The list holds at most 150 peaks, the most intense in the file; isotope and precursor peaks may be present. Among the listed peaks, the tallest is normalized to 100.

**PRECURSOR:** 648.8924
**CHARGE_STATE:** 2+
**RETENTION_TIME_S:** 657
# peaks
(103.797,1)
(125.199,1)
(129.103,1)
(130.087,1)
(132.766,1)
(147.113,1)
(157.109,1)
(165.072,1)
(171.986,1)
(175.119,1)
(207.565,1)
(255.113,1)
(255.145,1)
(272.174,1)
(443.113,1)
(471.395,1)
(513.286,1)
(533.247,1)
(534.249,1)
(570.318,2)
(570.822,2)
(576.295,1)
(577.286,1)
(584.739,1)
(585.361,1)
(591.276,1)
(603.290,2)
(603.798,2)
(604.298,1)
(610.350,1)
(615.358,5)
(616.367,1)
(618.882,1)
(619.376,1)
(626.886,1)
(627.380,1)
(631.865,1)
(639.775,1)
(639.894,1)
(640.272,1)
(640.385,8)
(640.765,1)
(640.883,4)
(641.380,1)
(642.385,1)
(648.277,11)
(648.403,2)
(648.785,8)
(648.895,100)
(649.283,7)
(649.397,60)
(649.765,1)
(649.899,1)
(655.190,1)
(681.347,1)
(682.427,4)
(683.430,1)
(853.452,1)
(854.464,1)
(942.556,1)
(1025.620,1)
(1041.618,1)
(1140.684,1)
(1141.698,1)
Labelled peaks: precursor++ at 648.895; precursor++ M+1 at 649.397; precursor-NH3++ at 640.385; y5 at 615.358; b6 at 682.427; precursor-NH3++ M+1 at 640.883; precursor-NH3++ M+2 at 641.380; b6 M+1 at 683.430; precursor++ M+2 at 649.899; y10 at 1140.684; b9 at 1025.620; y2 at 272.174; y2-NH3 at 255.145; y1-H2O at 157.109; precursor-H2O++ at 639.894; y9 at 1041.618; y8 at 942.556; y1 at 175.119; y5 M+1 at 616.367
Best hit: RVVLVDTKNPR
Confidence: 99%
Molecular formula: C56H101N19O16; Precursor mass error: +2.2 ppm; Intensity explained: 76%; Cleavages seen: 6 of 10; Precursor neutral mass: 1295.770 Da; Order not shown by the fragments: L4-D6, T7-N9

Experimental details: The sample was sourced from Desulfofundulus sp. TPOSR. Recorded for this sample: strain: TPOSR (DSM 110707); genome: GCF_011393055.1; material: cells; treatment: lactate (20 mM) as electron donor; time: mid-exponential phase. Protein cleavage by trypsin. Spectra were recorded on Orbitrap Exploris 480 using HCD fragmentation.